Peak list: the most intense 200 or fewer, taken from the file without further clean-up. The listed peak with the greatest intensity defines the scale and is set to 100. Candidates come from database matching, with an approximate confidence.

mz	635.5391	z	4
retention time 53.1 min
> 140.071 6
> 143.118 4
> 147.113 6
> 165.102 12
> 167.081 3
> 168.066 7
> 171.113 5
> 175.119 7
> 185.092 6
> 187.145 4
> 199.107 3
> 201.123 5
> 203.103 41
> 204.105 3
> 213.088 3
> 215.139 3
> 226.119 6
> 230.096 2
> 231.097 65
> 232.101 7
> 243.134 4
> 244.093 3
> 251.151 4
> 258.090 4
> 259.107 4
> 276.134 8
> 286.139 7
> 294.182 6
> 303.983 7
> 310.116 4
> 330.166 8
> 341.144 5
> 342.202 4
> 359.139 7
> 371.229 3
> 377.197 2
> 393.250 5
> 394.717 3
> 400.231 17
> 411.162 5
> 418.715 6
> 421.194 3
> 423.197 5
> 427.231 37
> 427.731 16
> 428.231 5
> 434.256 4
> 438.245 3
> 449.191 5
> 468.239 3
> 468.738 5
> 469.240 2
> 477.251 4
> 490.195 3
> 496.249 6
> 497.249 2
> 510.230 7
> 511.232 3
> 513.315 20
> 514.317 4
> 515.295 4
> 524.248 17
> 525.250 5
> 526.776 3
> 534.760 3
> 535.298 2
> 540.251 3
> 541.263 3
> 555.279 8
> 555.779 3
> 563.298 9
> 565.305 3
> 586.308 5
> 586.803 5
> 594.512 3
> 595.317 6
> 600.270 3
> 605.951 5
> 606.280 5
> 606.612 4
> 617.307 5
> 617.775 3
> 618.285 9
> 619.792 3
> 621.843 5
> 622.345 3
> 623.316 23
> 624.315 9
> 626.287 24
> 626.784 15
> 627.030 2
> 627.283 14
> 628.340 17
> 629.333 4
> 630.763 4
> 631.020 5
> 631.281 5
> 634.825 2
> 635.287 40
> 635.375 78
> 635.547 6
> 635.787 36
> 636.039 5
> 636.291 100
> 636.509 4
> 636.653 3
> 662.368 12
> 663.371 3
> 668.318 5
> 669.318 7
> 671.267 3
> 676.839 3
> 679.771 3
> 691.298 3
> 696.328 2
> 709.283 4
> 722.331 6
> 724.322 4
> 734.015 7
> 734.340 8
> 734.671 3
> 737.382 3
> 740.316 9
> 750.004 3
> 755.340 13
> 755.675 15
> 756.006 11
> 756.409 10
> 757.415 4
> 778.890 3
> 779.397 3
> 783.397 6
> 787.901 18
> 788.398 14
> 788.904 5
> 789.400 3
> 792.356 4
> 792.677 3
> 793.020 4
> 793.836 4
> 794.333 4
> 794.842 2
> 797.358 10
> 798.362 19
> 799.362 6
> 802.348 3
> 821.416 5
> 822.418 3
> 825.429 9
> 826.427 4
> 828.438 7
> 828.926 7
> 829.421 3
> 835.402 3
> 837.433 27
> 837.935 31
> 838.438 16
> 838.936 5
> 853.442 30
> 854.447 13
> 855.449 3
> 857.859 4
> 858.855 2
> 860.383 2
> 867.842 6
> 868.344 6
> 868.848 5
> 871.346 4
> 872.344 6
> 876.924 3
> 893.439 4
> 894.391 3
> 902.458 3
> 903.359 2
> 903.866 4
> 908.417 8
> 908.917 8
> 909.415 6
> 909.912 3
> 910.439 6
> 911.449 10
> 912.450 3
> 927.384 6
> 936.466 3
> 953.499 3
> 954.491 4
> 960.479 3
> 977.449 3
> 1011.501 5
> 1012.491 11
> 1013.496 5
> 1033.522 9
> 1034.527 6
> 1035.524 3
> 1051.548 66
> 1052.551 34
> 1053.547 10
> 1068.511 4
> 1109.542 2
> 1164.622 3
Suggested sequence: FQSSHHPSDM[Oxidation]TSLDQYVERMK
Confidence: fairly high
Modifications: oxidation on M10
Formula: C107H163N31O37S2
Theoretical neutral mass: 2538.1268 Da
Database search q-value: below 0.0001
Protein: Endoplasmin (HSP90B1, Q95M18)
Taxon: Bos taurus
Measured neutral mass: 2538.127 Da
Residues whose order the peaks leave open: F1-Q2, S3-H6, P7-S8, D9-S12, R19-M20
Ions assigned:
- y1, 147.113
- b2-NH3, 259.107
- b2, 276.134
- y3, 434.256
- y7-H2O 2+, 468.239
- y7-NH3 2+, 468.738
- y7-NH3 2+ isotope, 469.240
- y7 2+, 477.251
- y8 2+, 534.760
- y4, 563.298
- y15 3+, 605.951
- y15 3+ isotope, 606.280
- y15 3+ 2nd isotope, 606.612
- p-NH3 4+, 631.281
- y5, 662.368
- y5 isotope, 663.371
- b12-NH3 2+, 671.267
- y11-NH3 2+, 676.839
- b12 2+, 679.771
- a6, 696.328
- b6, 724.322
- y19 3+, 755.340
- y19 3+ isotope, 755.675
- y19 3+ 2nd isotope, 756.006
- b14 2+, 793.836
- b14 2+ isotope, 794.333
- b14 2+ 2nd isotope, 794.842
- b20 3+, 798.362
- y6, 825.429
- y6 isotope, 826.427
- b15 2+, 857.859
- b8, 908.417
- b8 isotope, 909.415
- y7-NH3, 936.466
- y7, 953.499
- y8, 1068.511
Likely co-fragmented peptide: TEVTGDHIPTPQDLPQR (3+, m/z 635.32): y1 175.119, b2 231.097, b3 330.166, y3 400.231, y4 513.315, y5 628.340

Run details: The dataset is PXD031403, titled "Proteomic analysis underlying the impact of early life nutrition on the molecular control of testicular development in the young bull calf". The sample analysed here came from Bos taurus. Conditions of this sample: material: testes parenchyma. Peptides were produced with trypsin as the protease. Peptides were fragmented with HCD and the spectra were recorded on Q Exactive.